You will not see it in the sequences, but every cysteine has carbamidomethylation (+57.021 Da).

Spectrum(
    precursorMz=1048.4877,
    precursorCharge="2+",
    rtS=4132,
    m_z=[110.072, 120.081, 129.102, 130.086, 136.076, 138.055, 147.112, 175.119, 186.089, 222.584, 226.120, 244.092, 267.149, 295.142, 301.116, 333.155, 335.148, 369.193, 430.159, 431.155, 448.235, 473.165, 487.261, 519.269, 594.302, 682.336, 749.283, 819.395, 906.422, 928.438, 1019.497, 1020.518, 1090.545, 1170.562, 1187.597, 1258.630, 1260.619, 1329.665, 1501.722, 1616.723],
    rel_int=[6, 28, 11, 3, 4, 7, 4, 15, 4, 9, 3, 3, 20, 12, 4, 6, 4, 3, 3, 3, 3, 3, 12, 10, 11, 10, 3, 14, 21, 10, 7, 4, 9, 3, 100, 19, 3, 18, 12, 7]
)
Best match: FFGQDGDAAPALSHYALCR 0.99
Modified residues: only the fixed ones
Formula: C93H134N26O28S
Mass error: +1.3 ppm
Matched intensity: 82%
Bonds covered: 15 of 18
From protein: Non-lysosomal glucosylceramidase (GBA2, Q9HCG7)
Species: Homo sapiens
Observed mass: 2094.961 Da
Peak annotations: 110.072 imm(H), 120.081 imm(F), 136.076 imm(Y), 175.119 y_1, 186.089 int GQ, 244.092 int QD, 267.149 a_2, 295.142 b_2, 301.116 int GQD, 333.155 int FGQ, 335.148 y_2, 448.235 y_3, 519.269 y_4, 594.302 y_10(2+), 682.336 y_5, 749.283 b_7-18, 819.395 y_6, 906.422 y_7, 1019.497 y_8, 1090.545 y_9, 1170.562 y_10-17, 1187.597 y_10, 1258.630 y_11, 1329.665 y_12, 1501.722 y_14, 1616.723 y_15

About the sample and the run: The sample was sourced from Homo sapiens. Experimental condition: material: kidney tissue; method: LC-MS/MS, Q Exactive HF. The proteins had been digested by trypsin. Fragmented by HCD.